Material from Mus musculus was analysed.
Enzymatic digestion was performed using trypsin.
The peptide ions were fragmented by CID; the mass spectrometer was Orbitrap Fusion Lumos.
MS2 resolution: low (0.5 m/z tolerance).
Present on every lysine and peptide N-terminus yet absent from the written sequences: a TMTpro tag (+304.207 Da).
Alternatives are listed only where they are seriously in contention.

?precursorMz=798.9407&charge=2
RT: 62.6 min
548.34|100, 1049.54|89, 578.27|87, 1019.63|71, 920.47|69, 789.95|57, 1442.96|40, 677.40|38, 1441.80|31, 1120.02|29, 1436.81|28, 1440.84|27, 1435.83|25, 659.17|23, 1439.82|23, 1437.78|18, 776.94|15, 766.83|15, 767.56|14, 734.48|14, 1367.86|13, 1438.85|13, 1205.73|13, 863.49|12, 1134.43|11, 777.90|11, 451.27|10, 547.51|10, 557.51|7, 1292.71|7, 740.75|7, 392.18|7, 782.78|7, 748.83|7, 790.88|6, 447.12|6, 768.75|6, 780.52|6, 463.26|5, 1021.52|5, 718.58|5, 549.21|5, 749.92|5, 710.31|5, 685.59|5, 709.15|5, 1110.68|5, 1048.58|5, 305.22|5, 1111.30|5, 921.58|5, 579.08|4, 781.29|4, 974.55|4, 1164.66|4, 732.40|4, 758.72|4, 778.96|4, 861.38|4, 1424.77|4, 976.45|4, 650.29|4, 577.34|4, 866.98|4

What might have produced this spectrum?
SADVGGEEPK (99%)

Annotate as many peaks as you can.
392.18,b1+
451.27,y1+
463.26,b2+
548.34,y2+
549.21,y2+ iso1
578.27,b3+
579.08,b3+ iso1
677.40,y3+ or b4+
734.48,b5+
789.95,precursor-H2O++
863.49,y5+
920.47,y6+
921.58,y6+ iso1
1019.63,y7+
1021.52,a8+
1049.54,b8+
1134.43,y8+
1205.73,y9+

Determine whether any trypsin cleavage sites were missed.
Missed cleavages: none.